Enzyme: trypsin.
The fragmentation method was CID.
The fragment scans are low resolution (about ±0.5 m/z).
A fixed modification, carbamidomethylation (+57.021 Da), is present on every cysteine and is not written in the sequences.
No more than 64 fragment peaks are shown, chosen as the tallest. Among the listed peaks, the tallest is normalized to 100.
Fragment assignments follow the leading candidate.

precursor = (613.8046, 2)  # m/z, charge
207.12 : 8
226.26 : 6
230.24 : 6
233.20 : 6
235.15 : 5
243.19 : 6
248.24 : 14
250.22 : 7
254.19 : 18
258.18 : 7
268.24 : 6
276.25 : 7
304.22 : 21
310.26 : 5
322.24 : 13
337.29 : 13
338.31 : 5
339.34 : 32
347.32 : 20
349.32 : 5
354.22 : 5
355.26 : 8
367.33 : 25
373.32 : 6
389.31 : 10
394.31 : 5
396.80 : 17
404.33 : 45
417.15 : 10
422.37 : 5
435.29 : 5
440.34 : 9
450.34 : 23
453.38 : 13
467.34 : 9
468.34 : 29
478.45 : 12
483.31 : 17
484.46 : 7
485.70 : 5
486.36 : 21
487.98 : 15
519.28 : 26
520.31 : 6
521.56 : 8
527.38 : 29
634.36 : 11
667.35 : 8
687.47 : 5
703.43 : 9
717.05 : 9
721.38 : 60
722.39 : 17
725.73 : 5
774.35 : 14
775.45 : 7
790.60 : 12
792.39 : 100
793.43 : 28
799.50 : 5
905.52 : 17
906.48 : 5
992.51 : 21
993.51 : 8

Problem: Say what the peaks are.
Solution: {"y2+ +TK": 248.24, "y3+ +R": 404.33, "y4+ +D": 519.28, "y5+ +D": 634.36, "y6+ +S": 721.38, "y7+ +A": 792.39, "y7++": 396.80, "y8+ +I": 905.52, "y8++": 453.38, "y9+ +S": 992.51, "b2+ +AY": 235.15, "b3+ +S": 322.24, "b4+ +I": 435.29, "y2-H2O+": 230.24, "b3-H2O+": 304.22, "b4-H2O+": 417.15, "a2+": 207.12, "y4+ iso1": 520.31, "y6+ iso1": 722.39, "y7+ iso1": 793.43, "y8+ iso1": 906.48, "y9+ iso1": 993.51}

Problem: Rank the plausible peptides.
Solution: AYSIASDDRTK
Reliability: almost certain

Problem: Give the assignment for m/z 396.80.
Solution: The signal at m/z 396.80 is annotated y7++: the last 7 residues (ASDDRTK), charge 2+.